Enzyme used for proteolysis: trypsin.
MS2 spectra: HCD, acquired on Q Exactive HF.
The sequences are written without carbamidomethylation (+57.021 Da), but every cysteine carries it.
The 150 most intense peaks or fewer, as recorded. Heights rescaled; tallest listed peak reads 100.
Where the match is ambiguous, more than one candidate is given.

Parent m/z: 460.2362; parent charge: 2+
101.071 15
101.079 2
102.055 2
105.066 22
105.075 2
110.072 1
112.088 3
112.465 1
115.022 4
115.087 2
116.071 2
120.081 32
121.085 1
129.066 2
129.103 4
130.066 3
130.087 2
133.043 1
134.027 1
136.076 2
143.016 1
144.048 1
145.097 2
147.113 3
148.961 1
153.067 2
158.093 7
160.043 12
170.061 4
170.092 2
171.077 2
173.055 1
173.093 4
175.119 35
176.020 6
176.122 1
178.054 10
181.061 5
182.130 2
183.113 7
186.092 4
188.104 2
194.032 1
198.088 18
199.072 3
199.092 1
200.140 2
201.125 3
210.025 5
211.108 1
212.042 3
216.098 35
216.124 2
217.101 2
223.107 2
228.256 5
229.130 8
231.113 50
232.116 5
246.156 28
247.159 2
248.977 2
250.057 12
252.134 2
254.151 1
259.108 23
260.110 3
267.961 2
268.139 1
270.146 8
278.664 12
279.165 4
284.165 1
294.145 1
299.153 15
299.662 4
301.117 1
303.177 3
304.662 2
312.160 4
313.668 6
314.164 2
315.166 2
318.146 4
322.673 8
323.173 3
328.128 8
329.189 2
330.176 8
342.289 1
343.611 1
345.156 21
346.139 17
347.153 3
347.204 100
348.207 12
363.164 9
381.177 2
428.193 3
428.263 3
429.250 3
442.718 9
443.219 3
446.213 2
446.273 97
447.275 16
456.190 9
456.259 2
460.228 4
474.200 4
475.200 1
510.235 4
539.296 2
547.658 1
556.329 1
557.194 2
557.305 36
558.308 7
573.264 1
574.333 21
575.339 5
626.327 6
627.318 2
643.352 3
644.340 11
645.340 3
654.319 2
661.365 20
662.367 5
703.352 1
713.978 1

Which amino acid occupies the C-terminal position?
It is arginine (R).

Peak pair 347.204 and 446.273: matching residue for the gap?
That is a gap of 99.069, so it matches valine (V) (residue mass 99.068).

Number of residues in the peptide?
The peptide is 8 residues long.

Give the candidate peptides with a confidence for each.
1) [Gln->pyro-Glu]-QFSQVTAR (confidence 99%)

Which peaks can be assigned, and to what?
175.12 = y1, 246.16 = y2, 347.20 = y3, 446.27 = y4, 574.33 = y5, 661.37 = y6, 259.11 = b2, 346.14 = b3, 474.20 = b4, 573.26 = b5, 158.09 = y1-17, 229.13 = y2-17, 329.19 = y3-18, 330.18 = y3-17, 428.26 = y4-18, 429.25 = y4-17, 557.31 = y5-17, 278.66 = y5-18^2+, 643.35 = y6-18, 644.34 = y6-17, 322.67 = y6-17^2+, 328.13 = b3-18, 456.19 = b4-18, 231.11 = a2, 318.15 = a3, 145.10 = int. TA-28, 173.09 = int. TA, 183.11 = int. VT-18, 188.10 = int. SQ-28, 198.09 = int. SQ-18, 201.13 = int. VT, 216.10 = int. SQ, 315.17 = int. SQV, 345.16 = int. FSQ-18, 363.16 = int. FSQ, 101.07 = imm Q, 112.09 = imm R-17, 120.08 = imm F, 121.09 = imm F M+1, 176.12 = y1 M+1, 199.09 = int. SQ-18 M+1, 217.10 = int. SQ M+1, 232.12 = a2 M+1, 247.16 = y2 M+1, 260.11 = b2 M+1, 279.17 = y5-18^2+ M+1, 323.17 = y6-17^2+ M+1, 348.21 = y3 M+1, 447.28 = y4 M+1, 475.20 = b4 M+1, 558.31 = y5-17 M+1, 575.34 = y5 M+1, 645.34 = y6-17 M+1, 662.37 = y6 M+1

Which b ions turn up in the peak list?
b2, b3, b4 and b5.

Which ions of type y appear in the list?
y1, y2, y3, y4, y5 and y6.

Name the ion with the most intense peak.
m/z 347.204 is y3: the last 3 residues (TAR), charge 1+.

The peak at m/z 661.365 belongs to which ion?
The ion at m/z 661.365 is y6, corresponding to the last 6 residues (SQVTAR), charge 1+.